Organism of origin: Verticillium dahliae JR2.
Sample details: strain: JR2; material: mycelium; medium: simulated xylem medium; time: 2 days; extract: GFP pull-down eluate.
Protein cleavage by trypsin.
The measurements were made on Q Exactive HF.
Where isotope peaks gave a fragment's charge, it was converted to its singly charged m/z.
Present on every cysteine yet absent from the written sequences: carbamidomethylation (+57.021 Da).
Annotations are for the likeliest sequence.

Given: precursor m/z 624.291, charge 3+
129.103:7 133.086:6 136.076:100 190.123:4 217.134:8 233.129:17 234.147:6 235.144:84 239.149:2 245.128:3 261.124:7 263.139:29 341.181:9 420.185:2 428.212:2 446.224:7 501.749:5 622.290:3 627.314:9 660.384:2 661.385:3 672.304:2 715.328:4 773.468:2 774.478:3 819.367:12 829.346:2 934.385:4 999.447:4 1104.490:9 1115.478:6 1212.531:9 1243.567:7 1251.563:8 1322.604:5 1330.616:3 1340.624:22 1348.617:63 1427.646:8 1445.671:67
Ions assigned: {"234.147": "y2", "672.304": "y6", "819.367": "y7", "934.385": "y8", "1104.490": "y10", "1251.563": "y11", "1348.617": "y12", "1445.671": "y13", "263.139": "b2", "1330.616": "y12-H2O", "1427.646": "y13-H2O", "245.128": "b2-H2O", "235.144": "a2", "233.129": "YP-CO internal", "261.124": "YP internal", "627.314": "PPFGID internal", "136.076": "imm(Y)"}
Candidate: YVYPPFGIDFGFPDKS and a sodium ion in place of a proton (+21.982 Da), position not fixed by the fragments (prob. 0.90)
Protein match: NADP-dependent oxidoreductase domain-containing protein (BJF96_g9469, A0A2J8DSQ4) | Protein positions: 297-312 | Species: Verticillium dahliae | Measured neutral mass: 1869.851 Da